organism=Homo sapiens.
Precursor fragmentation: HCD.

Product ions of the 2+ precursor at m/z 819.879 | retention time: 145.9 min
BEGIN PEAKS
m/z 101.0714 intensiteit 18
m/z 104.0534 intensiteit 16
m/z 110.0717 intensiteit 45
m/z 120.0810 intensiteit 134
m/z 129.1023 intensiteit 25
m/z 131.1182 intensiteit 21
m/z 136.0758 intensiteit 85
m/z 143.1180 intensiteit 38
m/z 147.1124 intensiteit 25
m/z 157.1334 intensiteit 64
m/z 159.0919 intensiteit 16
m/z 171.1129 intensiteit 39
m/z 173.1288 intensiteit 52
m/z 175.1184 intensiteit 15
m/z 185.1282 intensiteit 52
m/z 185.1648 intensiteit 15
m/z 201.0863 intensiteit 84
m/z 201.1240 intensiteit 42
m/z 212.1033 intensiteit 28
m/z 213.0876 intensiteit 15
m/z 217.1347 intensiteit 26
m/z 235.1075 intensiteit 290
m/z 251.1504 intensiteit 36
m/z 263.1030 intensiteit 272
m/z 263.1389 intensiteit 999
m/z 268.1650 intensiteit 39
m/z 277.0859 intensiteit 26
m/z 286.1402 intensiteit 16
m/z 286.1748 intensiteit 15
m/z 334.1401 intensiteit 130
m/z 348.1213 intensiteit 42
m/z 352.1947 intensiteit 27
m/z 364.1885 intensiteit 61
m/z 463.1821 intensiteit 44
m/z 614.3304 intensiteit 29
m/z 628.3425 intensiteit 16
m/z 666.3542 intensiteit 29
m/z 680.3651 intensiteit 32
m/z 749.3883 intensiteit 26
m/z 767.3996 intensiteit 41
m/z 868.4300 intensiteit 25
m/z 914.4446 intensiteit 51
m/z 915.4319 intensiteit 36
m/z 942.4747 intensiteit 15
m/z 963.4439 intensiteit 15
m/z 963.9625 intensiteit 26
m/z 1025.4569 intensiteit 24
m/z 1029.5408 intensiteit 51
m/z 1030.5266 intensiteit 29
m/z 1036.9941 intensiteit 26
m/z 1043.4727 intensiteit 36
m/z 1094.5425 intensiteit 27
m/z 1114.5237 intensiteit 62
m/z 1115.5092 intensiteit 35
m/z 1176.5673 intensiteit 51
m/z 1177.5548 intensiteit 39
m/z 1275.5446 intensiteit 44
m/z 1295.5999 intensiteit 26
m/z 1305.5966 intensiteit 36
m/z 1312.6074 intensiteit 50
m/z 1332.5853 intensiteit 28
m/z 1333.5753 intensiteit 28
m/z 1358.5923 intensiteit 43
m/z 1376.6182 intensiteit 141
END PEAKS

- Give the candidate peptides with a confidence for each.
    DFAEM[+15.9949]SSQLHLTPF (prob. 99%)

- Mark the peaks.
  y2 at 263.1389, a2 at 235.1075, b2 at 263.1030, b12 at 1376.6182, Imm-F at 120.0810, b3 at 334.1401, internal-AE at 201.0863, y3 at 364.1885, y10 at 1176.5673, y9 at 1029.5408, Imm-H at 110.0717, b4 at 463.1821, b12-H2O at 1358.5923, internal-AEM[+15.9949] at 348.1213, internal-LH at 251.1504, y5 at 614.3304, internal-EM[+15.9949] at 277.0859, Imm-Q at 101.0714, Imm-M at 104.0534

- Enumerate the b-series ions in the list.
  b2, b3, b4 and b12.

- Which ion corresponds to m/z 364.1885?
  The ion at m/z 364.1885 is y3, corresponding to the last 3 residues (TPF), charge 1+.

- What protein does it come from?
  Apoptosis regulator Bcl-2 (BCL2, P10415), residues 111 to 124.